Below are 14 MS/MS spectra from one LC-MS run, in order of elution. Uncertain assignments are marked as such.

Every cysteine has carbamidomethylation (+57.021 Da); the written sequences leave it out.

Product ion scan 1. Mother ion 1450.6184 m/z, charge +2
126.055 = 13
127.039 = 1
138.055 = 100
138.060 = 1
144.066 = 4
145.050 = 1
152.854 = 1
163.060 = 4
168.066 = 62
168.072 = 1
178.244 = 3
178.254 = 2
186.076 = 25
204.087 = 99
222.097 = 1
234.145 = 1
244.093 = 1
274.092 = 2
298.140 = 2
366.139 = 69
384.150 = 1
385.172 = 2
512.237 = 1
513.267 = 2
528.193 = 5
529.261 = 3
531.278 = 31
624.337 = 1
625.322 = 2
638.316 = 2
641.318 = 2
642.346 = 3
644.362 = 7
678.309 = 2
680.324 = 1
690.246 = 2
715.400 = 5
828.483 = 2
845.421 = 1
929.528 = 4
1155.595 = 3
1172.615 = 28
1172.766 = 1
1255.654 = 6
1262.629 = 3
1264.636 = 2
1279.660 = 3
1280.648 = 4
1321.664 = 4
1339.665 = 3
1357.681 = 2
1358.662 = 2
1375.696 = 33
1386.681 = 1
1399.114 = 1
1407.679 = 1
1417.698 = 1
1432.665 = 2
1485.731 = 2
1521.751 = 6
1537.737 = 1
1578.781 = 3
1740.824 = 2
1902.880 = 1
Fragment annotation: {"138.055": "oxonium HexNAc fragment", "204.087": "oxonium HexNAc", "366.139": "oxonium HexHexNAc", "168.066": "oxonium HexNAc-2H2O", "1375.696": "Y1", "531.278": "y(5)", "1172.615": "Y0", "186.076": "oxonium HexNAc-H2O", "644.362": "y(6)", "1521.751": "Y1+Fuc", "528.193": "oxonium Hex2HexNAc", "715.400": "y(7)", "144.066": "oxonium HexNAc fragment", "929.528": "y(9)", "642.346": "b(6)", "529.261": "b(5)", "1578.781": "Y2", "513.267": "y(5)-H2O", "828.483": "y(8)", "625.322": "b(6)-NH3", "1740.824": "Y3", "298.140": "int. PAE", "385.172": "int. PAES", "234.145": "y(2)", "1902.880": "Y4", "624.337": "b(6)-H2O", "244.093": "b(2)", "512.237": "b(5)-NH3"}
Leading candidate: N[+1727.6130]ETLALPAESK (confidence 0.90)

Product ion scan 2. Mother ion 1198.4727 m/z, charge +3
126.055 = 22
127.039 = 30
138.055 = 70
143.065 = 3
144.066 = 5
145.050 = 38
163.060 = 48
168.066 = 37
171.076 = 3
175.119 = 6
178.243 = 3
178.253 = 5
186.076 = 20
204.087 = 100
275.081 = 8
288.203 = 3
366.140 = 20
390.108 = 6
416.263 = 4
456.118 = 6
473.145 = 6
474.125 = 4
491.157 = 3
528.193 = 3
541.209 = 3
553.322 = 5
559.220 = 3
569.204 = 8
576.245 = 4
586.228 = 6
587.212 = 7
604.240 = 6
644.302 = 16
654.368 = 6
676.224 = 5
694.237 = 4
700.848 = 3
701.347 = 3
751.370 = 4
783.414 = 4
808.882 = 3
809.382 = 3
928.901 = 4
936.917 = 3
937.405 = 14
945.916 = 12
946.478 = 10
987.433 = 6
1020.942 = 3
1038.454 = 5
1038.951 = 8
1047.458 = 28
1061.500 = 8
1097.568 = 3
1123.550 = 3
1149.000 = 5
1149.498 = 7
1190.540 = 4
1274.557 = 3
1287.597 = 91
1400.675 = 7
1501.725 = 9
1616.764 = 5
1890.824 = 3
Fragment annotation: {"204.087": "oxonium HexNAc", "1287.597": "y(10)", "138.055": "oxonium HexNAc fragment", "168.066": "oxonium HexNAc-2H2O", "1047.458": "Y1++", "186.076": "oxonium HexNAc-H2O", "366.140": "oxonium HexHexNAc", "644.302": "y(10)++", "945.916": "Y0++", "946.478": "y(7)", "1501.725": "y(12)", "1061.500": "y(8)", "275.081": "b(2)", "1149.498": "Y2++ isotope", "1400.675": "y(11)", "587.212": "b(5)-NH3", "654.368": "y(5)", "604.240": "b(5)", "175.119": "y(1)", "473.145": "b(4)-H2O", "586.228": "b(5)-H2O", "390.108": "b(3)", "144.066": "oxonium HexNAc fragment", "1616.764": "y(13)", "553.322": "y(4)", "1149.000": "Y2++", "474.125": "b(4)-NH3", "416.263": "y(3)", "783.414": "y(6)", "576.245": "a(5)", "1190.540": "y(9)", "751.370": "y(12)++", "809.382": "y(13)++ isotope", "1890.824": "Y0", "288.203": "y(2)", "528.193": "oxonium Hex2HexNAc", "491.157": "b(4)", "701.347": "y(11)++ isotope", "700.848": "y(11)++", "808.882": "y(13)++"}
Leading candidate: CN[+1702.5813]DTIPEDYETHQLR (confidence 0.90)

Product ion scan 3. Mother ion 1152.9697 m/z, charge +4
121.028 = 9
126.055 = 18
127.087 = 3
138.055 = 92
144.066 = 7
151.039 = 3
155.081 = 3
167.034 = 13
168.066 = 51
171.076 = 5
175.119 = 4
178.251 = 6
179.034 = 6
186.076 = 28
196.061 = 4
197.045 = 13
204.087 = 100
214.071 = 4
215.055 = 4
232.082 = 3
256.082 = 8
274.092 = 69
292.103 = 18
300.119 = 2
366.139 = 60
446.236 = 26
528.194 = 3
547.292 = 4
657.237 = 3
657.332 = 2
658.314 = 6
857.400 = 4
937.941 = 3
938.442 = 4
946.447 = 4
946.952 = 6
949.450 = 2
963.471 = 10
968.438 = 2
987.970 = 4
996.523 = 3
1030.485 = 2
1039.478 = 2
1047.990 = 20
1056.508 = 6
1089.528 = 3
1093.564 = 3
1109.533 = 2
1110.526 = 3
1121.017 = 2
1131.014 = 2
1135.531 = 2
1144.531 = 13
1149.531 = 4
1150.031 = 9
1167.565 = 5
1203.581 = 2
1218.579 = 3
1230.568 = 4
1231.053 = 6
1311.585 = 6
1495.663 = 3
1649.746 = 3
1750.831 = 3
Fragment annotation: none
Leading candidate: not identified

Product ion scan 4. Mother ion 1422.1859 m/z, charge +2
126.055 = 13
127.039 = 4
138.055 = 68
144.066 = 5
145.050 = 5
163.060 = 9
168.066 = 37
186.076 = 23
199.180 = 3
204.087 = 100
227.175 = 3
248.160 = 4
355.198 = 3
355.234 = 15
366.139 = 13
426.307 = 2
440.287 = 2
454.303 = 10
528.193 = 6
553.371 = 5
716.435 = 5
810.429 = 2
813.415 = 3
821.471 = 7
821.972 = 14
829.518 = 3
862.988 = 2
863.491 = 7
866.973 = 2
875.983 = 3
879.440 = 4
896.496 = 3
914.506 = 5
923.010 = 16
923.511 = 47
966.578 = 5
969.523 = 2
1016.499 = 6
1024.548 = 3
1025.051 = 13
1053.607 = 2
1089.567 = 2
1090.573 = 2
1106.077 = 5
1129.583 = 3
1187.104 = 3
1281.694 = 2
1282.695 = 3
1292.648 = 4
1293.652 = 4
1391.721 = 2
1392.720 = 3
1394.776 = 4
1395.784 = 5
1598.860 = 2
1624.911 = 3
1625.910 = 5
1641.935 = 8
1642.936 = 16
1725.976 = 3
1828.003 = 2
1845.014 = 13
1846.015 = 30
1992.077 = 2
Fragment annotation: {"204.087": "oxonium HexNAc", "138.055": "oxonium HexNAc fragment", "168.066": "oxonium HexNAc-2H2O", "186.076": "oxonium HexNAc-H2O", "923.010": "Y1++", "355.234": "b(3)", "366.139": "oxonium HexHexNAc", "1845.014": "Y1", "454.303": "b(4)", "1641.935": "Y0", "821.471": "Y0++", "528.193": "oxonium Hex2HexNAc", "553.371": "b(5)", "1395.784": "b(12) isotope", "966.578": "b(8)", "144.066": "oxonium HexNAc fragment", "716.435": "b(6)", "248.160": "y(2)", "1394.776": "b(12)", "1024.548": "Y2++", "199.180": "a(2)", "227.175": "b(2)", "829.518": "b(7)", "813.415": "y(7)", "1282.695": "b(11) isotope", "1053.607": "b(9)", "1090.573": "y(9) isotope", "440.287": "int. LQVV", "1089.567": "y(9)", "426.307": "a(4)", "1281.694": "b(11)"}
Leading candidate: LLQVVYLHSNNITK carrying about 1200 Da of N-glycan of unsettled composition, taking the precursor as the M+1 isotope peak (confidence 0.90)

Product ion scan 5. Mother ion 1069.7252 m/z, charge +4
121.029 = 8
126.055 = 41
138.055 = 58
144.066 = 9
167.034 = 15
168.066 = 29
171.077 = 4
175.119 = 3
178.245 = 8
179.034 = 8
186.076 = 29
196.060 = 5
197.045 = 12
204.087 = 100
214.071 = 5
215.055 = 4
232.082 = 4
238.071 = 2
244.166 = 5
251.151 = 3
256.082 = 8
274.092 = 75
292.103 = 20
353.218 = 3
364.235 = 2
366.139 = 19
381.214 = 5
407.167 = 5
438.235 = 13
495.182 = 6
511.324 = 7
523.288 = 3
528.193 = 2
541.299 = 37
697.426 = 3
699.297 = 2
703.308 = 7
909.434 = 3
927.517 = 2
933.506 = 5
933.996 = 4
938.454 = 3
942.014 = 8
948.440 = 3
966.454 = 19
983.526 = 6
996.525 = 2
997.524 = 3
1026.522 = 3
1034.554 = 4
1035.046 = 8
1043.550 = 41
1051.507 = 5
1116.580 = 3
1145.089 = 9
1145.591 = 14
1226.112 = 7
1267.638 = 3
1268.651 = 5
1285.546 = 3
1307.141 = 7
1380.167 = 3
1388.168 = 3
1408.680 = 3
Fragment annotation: {"204.087": "oxonium HexNAc", "274.092": "oxonium NeuAc-H2O", "138.055": "oxonium HexNAc fragment", "1043.550": "Y1++", "168.066": "oxonium HexNAc-2H2O", "186.076": "oxonium HexNAc-H2O", "292.103": "oxonium NeuAc", "366.139": "oxonium HexHexNAc", "1145.591": "Y2++ isotope", "1145.089": "Y2++", "144.066": "oxonium HexNAc fragment", "942.014": "Y0++", "1307.141": "Y4++", "511.324": "y(5)", "1226.112": "Y3++", "244.166": "y(2)", "1388.168": "Y5++", "1116.580": "Y1+Fuc++", "251.151": "b(2)", "697.426": "y(7)", "528.193": "oxonium Hex2HexNAc", "364.235": "b(3)", "927.517": "y(9)"}
Leading candidate: LHINHNN[+2391.8569]LTESVGPLPK selected as M+1 (confidence 0.90)

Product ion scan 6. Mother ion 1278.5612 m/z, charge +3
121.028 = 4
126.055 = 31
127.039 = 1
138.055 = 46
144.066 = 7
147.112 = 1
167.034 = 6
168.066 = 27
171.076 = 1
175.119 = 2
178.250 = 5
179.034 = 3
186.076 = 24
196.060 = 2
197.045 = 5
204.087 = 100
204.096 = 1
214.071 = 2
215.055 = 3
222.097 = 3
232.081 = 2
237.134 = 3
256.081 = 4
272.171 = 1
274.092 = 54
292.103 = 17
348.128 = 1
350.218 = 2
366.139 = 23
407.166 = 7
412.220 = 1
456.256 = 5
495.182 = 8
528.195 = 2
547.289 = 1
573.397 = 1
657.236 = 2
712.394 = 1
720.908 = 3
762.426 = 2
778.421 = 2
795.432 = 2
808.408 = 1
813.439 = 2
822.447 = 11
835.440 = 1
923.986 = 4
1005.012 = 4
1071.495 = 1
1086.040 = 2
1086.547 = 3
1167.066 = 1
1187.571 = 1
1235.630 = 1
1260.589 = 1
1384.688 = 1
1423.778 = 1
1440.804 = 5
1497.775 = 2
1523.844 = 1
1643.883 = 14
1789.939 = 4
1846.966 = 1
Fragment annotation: {"204.087": "oxonium HexNAc", "274.092": "oxonium NeuAc-H2O", "138.055": "oxonium HexNAc fragment", "168.066": "oxonium HexNAc-2H2O", "186.076": "oxonium HexNAc-H2O", "366.139": "oxonium HexHexNAc", "292.103": "oxonium NeuAc", "1643.883": "Y1", "822.447": "Y1++", "144.066": "oxonium HexNAc fragment", "1440.804": "Y0", "923.986": "Y2++", "1005.012": "Y3++", "1789.939": "Y1+Fuc", "1086.547": "Y4++ isotope", "237.134": "b(2)", "720.908": "Y0++", "528.195": "oxonium Hex2HexNAc", "1086.040": "Y4++", "657.236": "oxonium HexHexNAcNeuAc", "350.218": "b(3)", "1167.066": "Y5++", "147.112": "y(1)", "547.289": "b(5)-H2O", "573.397": "y(5)", "1846.966": "Y2"}
Leading candidate: VHIN[+2391.8569]TTSDSILLK selected as M+1 (confidence 0.90)

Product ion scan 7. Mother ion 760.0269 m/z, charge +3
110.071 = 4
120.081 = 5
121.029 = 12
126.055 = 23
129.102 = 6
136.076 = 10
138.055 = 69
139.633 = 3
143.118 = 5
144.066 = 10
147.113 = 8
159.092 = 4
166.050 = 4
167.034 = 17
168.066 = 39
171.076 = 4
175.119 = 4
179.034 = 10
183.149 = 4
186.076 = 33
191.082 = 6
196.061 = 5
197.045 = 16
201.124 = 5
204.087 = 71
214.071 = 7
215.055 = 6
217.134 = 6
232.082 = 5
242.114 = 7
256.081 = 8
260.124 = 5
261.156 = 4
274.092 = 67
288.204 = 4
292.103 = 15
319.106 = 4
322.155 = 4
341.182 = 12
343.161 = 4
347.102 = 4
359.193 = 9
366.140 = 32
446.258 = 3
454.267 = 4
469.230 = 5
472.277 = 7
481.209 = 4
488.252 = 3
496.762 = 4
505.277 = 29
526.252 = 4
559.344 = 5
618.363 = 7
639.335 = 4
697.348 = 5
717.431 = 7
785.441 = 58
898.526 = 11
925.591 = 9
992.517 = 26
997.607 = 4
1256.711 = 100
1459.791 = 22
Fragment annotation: {"1256.711": "Y0", "204.087": "oxonium HexNAc", "138.055": "oxonium HexNAc fragment", "274.092": "oxonium NeuAc-H2O", "785.441": "y(7)", "168.066": "oxonium HexNAc-2H2O", "186.076": "oxonium HexNAc-H2O", "366.140": "oxonium HexHexNAc", "1459.791": "Y1", "292.103": "oxonium NeuAc", "341.182": "b(4)-H2O", "898.526": "y(8)", "144.066": "oxonium HexNAc fragment", "359.193": "b(4)", "147.113": "y(1)", "472.277": "b(5)", "242.114": "b(3)-H2O", "129.102": "y(1)-H2O", "201.124": "int. TV", "559.344": "y(5)", "469.230": "int. PEIE", "260.124": "b(3)", "639.335": "int. PEIEGI", "454.267": "b(5)-H2O", "526.252": "int. PEIEG", "446.258": "y(4)"}
Leading candidate: SATVIPEIEGIK and O-linked sugar of composition HexNAc2Hex2NeuAc1 (+1021.360 Da), position not fixed by the fragments (confidence 0.90)

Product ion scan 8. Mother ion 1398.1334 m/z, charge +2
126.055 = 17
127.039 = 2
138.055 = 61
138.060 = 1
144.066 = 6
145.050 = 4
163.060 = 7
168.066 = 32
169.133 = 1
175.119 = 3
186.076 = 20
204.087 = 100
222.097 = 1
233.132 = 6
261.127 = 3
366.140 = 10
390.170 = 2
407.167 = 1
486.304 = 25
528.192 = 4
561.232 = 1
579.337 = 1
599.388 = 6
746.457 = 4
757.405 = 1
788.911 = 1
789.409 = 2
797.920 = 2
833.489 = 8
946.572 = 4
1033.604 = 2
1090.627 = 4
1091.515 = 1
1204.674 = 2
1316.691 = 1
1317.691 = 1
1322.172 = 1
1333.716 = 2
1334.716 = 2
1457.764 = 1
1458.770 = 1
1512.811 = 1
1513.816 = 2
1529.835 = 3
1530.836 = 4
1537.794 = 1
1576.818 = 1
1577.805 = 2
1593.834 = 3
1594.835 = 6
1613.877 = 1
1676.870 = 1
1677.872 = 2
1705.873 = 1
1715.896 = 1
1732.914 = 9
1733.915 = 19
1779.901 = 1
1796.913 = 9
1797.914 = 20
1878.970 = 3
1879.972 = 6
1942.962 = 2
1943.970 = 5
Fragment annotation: {"204.087": "oxonium HexNAc", "138.055": "oxonium HexNAc fragment", "168.066": "oxonium HexNAc-2H2O", "486.304": "y(4)", "186.076": "oxonium HexNAc-H2O", "1797.914": "Y1 isotope", "366.140": "oxonium HexHexNAc", "1796.913": "Y1", "833.489": "y(7)", "1594.835": "Y0 isotope", "599.388": "y(5)", "233.132": "a(2)", "144.066": "oxonium HexNAc fragment", "1943.970": "Y1+Fuc isotope", "1090.627": "y(10)", "746.457": "y(6)", "946.572": "y(8)", "528.192": "oxonium Hex2HexNAc", "261.127": "b(2)", "1593.834": "Y0", "175.119": "y(1)", "1334.716": "y(12) isotope", "390.170": "b(3)", "1942.962": "Y1+Fuc", "1033.604": "y(9)", "1204.674": "y(11)", "1333.716": "y(12)", "1317.691": "y(12)-NH3 isotope", "561.232": "b(5)", "1316.691": "y(12)-NH3", "1091.515": "b(10)-NH3"}
Leading candidate: M[+15.9949]IEN[+1200.4280]GSLSFLPTLR selected as M+1 (confidence 0.90)

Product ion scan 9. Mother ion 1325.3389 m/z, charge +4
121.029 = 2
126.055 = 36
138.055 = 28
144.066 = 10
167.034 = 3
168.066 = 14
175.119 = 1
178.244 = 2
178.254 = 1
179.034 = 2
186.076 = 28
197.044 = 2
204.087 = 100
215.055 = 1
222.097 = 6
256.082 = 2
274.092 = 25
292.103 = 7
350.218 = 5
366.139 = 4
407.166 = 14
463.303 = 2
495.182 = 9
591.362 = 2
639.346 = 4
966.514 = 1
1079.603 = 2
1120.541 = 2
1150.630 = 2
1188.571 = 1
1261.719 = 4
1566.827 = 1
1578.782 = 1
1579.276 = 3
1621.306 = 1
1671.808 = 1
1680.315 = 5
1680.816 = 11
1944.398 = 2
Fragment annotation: {"204.087": "oxonium HexNAc", "138.055": "oxonium HexNAc fragment", "186.076": "oxonium HexNAc-H2O", "274.092": "oxonium NeuAc-H2O", "168.066": "oxonium HexNAc-2H2O", "1680.816": "Y1++ isotope", "144.066": "oxonium HexNAc fragment", "292.103": "oxonium NeuAc", "350.218": "b(3)", "1680.315": "Y1++", "366.139": "oxonium HexHexNAc", "639.346": "y(5)", "1579.276": "Y0++ isotope", "591.362": "b(5)", "1079.603": "b(9)", "463.303": "b(4)", "1120.541": "Y1+++", "1150.630": "b(10)", "175.119": "y(1)", "1578.782": "Y0++", "1566.827": "b(14)", "966.514": "b(8)"}
Leading candidate: VIHLQFNNIASITDDTFCKANDTSYIR, glycosylated (about 2142 Da of glycan, composition uncertain) (confidence 0.90)

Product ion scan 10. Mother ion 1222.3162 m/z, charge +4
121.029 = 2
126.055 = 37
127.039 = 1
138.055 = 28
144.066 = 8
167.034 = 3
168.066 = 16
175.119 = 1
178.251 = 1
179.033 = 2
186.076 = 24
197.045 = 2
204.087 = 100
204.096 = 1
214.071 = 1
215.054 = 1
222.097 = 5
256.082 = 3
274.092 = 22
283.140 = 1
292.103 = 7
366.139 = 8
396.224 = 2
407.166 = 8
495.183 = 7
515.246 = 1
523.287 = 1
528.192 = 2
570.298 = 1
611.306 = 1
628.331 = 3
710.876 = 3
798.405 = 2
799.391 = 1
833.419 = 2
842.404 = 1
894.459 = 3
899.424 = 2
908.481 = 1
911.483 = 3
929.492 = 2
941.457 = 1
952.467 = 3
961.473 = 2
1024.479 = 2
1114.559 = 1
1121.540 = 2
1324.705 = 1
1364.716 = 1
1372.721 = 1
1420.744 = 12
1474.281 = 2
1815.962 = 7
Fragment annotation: {"204.087": "oxonium HexNAc", "138.055": "oxonium HexNAc fragment", "186.076": "oxonium HexNAc-H2O", "274.092": "oxonium NeuAc-H2O", "168.066": "oxonium HexNAc-2H2O", "1420.744": "y(13)", "144.066": "oxonium HexNAc fragment", "366.139": "oxonium HexHexNAc", "292.103": "oxonium NeuAc", "1815.962": "y(17)", "628.331": "b(6)", "710.876": "y(13)++", "911.483": "b(9)-H2O", "1474.281": "Y1++", "798.405": "b(8)-H2O", "528.192": "oxonium Hex2HexNAc", "396.224": "int. IPQG", "929.492": "b(9)", "799.391": "b(8)-NH3", "515.246": "b(5)", "611.306": "b(6)-NH3", "908.481": "y(17)++", "1324.705": "b(13)", "1372.721": "Y0++", "283.140": "int. PQG"}
Leading candidate: IADTNITSIPQGLPPSLTELHLDGNK plus an N-glycan near 2142 Da; its composition is open (confidence 0.90)

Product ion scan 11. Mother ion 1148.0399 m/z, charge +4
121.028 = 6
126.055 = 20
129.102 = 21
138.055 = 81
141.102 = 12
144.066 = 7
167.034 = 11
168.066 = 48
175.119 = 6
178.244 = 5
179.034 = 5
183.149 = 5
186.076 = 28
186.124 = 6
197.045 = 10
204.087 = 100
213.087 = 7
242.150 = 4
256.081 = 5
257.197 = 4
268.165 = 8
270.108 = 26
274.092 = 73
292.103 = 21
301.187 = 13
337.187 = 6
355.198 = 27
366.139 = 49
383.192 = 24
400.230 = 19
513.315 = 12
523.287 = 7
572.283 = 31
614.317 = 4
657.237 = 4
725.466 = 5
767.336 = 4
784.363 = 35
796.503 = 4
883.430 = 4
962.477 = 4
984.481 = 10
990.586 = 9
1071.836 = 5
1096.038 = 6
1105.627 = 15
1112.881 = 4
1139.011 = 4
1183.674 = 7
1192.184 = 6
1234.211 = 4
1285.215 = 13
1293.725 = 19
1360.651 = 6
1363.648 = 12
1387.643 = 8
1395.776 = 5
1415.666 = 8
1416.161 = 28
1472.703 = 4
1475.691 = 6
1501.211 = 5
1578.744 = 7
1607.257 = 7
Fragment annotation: {"204.087": "oxonium HexNAc", "138.055": "oxonium HexNAc fragment", "274.092": "oxonium NeuAc-H2O", "366.139": "oxonium HexHexNAc", "168.066": "oxonium HexNAc-2H2O", "186.076": "oxonium HexNAc-H2O", "292.103": "oxonium NeuAc", "1293.725": "Y1++", "400.230": "y(4)", "513.315": "y(5)", "990.586": "y(10)", "523.287": "b(5)-NH3", "144.066": "oxonium HexNAc fragment", "1192.184": "Y0++", "175.119": "y(1)", "725.466": "y(7)", "242.150": "b(2)", "796.503": "y(8)", "657.237": "oxonium HexHexNAcNeuAc"}
Leading candidate: QLINALQIN[+2204.7724]NTAVGHALVLPAGR selected as M+1 (confidence 0.90)

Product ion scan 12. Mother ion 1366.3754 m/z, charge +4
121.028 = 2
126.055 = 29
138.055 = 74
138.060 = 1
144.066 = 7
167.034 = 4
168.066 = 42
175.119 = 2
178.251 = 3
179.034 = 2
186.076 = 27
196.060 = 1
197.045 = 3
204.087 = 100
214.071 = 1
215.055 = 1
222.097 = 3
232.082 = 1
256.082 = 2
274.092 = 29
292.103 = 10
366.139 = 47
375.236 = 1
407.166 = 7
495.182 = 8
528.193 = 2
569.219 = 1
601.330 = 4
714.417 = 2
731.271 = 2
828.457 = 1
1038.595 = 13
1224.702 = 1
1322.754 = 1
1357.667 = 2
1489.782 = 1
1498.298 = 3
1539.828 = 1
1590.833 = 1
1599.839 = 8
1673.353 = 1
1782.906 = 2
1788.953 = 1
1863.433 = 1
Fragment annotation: {"204.087": "oxonium HexNAc", "138.055": "oxonium HexNAc fragment", "366.139": "oxonium HexHexNAc", "168.066": "oxonium HexNAc-2H2O", "186.076": "oxonium HexNAc-H2O", "1038.595": "y(9)", "1599.839": "Y1++", "144.066": "oxonium HexNAc fragment", "601.330": "y(5)", "1498.298": "Y0++", "528.193": "oxonium Hex2HexNAc", "714.417": "y(6)", "175.119": "y(1)", "1224.702": "y(11)", "1788.953": "y(16)", "828.457": "y(7)", "1863.433": "Y4++", "375.236": "y(3)"}
Leading candidate: LNNLTFLYLDHNALESVPLNLPESLR plus an N-glycan near 2467 Da; its composition is open (confidence 0.90)

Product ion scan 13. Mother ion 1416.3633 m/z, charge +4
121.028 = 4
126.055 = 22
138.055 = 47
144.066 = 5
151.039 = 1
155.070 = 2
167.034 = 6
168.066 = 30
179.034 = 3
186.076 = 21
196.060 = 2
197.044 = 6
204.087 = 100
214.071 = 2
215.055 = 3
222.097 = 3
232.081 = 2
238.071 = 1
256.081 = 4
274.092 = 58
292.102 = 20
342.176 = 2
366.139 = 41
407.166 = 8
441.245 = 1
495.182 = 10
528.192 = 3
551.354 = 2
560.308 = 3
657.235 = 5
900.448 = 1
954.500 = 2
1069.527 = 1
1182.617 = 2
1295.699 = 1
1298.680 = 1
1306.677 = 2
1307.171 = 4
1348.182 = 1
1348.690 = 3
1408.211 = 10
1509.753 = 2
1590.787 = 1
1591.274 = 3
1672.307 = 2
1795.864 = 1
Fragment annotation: none
Leading candidate: no reliable match

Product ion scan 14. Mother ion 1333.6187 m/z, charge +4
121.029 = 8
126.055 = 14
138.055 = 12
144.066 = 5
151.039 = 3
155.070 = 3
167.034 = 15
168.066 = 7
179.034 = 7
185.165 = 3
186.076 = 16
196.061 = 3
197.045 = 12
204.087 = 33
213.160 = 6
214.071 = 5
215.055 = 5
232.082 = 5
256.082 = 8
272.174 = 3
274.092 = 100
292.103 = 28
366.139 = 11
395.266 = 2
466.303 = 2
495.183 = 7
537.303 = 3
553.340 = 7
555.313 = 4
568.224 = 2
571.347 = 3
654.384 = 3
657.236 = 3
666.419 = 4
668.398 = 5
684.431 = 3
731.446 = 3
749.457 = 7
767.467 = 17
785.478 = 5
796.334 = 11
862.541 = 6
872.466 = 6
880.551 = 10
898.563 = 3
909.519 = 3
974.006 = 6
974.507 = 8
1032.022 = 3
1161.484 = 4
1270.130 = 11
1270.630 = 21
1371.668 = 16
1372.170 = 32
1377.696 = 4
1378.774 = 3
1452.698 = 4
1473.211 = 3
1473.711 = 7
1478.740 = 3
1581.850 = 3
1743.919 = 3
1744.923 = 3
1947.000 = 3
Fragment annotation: none
Leading candidate: not identified

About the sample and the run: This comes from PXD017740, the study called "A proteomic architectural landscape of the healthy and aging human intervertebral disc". Organism(s): Homo sapiens. Spatial proteomics of human lumbar intervertebral discs from a young and an aged cadaver, sampling 11 locations (outer and inner annulus fibrosus, nucleus pulposus and transition zone) across three disc levels to build a reference proteome and describe age-related changes. Conditions of this sample: material: intervertebral disc; extract: 4M guanidine hydrochloride extract, tryptic peptides; fraction: high pH reversed-phase fraction 2. Digest: trypsin. MS2 spectra: HCD, acquired on Orbitrap Fusion Lumos.